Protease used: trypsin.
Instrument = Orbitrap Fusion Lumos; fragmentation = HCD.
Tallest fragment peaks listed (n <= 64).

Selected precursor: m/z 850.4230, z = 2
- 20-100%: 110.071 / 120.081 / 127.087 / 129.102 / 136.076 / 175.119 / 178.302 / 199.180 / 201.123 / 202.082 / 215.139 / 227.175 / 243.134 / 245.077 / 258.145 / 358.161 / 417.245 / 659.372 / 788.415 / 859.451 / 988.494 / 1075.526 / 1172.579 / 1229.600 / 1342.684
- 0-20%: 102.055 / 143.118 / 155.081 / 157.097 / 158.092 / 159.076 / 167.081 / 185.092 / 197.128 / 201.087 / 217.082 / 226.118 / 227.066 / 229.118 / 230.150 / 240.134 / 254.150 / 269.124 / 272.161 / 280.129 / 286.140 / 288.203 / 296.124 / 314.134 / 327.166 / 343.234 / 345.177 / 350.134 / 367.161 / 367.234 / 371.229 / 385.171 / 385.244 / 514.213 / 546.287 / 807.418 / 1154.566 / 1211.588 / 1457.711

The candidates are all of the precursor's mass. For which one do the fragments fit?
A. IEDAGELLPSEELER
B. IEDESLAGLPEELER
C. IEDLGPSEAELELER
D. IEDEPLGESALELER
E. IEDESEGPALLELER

C, that is, IEDLGPSEAELELER. Matches among the b and y ions: 8 for A, 8 for B, 15 for C, 9 for D and 9 for E.

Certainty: 99%
What each peak is: 102.06 [imm. E], 127.09 [internal GP-CO], 155.08 [internal GP], 157.10 [internal PS-CO], 158.09 [y(1)-NH3], 167.08 [internal PS-H2O], 175.12 [y(1)], 185.09 [internal PS], 201.09 [internal EA], 201.12 [internal DL-CO], 215.14 [a(2)], 217.08 [internal SE], 227.07 [internal ED-H2O], 229.12 [internal DL], 243.13 [b(2)], 245.08 [internal ED], 286.14 [internal DLG], 296.12 [internal PSE-H2O], 314.13 [internal PSE], 358.16 [b(3)], 385.17 [internal PSEA], 417.25 [y(3)], 514.21 [internal PSEAE], 546.29 [y(4)], 659.37 [y(5)], 788.42 [y(6)], 859.45 [y(7)], 988.49 [y(8)], 1075.53 [y(9)], 1154.57 [b(11)], 1172.58 [y(10)], 1211.59 [y(11)-H2O], 1229.60 [y(11)], 1342.68 [y(12)], 1457.71 [y(13)]